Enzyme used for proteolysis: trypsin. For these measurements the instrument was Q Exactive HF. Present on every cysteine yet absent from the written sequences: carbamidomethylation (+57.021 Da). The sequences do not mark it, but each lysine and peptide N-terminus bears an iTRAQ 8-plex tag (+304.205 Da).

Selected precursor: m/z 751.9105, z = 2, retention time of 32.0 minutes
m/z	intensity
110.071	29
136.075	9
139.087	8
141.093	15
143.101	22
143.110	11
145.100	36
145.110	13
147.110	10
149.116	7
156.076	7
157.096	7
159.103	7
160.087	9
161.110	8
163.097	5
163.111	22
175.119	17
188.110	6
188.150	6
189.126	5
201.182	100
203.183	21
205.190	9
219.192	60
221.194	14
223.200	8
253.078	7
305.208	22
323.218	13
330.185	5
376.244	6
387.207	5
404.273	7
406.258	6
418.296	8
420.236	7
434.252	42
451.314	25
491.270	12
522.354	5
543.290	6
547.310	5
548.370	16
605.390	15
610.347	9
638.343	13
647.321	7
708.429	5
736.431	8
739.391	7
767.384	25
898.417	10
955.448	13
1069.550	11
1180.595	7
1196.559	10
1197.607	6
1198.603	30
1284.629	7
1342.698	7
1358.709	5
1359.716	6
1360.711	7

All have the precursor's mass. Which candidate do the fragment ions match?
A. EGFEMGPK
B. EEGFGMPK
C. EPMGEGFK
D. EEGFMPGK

Answer: A

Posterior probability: 0.99
Peak labels: 451.314 (y1+ +K), 548.370 (y2+ +P), 605.390 (y3+ +G), 736.431 (y4+ +M), 1069.550 (y7+ +GFE), 434.252 (b1+ +E), 491.270 (b2+ +G), 638.343 (b3+ +F), 767.384 (b4+ +E), 898.417 (b5+ +M), 955.448 (b6+ +G), 406.258 (a1+), 610.347 (a3+), 739.391 (a4+)